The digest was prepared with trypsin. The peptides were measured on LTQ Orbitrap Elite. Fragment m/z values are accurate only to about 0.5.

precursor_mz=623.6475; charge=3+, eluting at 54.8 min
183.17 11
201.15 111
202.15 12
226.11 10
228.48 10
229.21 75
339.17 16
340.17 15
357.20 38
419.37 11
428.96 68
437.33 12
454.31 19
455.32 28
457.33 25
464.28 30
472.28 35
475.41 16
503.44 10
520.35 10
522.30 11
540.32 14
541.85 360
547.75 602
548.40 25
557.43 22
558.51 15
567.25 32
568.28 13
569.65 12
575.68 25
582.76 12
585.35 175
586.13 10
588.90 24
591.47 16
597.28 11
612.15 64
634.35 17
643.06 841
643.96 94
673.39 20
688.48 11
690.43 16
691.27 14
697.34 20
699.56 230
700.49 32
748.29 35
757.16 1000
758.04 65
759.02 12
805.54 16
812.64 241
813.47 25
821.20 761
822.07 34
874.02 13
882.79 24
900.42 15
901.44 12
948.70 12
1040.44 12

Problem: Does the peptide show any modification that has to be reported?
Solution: None.

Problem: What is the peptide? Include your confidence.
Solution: DLQDLPFINHEQFPR
Assignment confidence: almost certain, 99%
Runners-up: n/a

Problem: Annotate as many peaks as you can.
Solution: 464.28 [y7^2]; 643.06 [y10^2]; 428.96 [y10^3]; 699.56 [y11^2]; 757.16 [y12^2]; 821.20 [y13^2]; 547.75 [y13^3]; 229.21 [b2]; 357.20 [b3]; 472.28 [b4]; 585.35 [b5]; 567.25 [b5-18]; 201.15 [a2]; 557.43 [a5]; 568.28 [b5-18 iso1]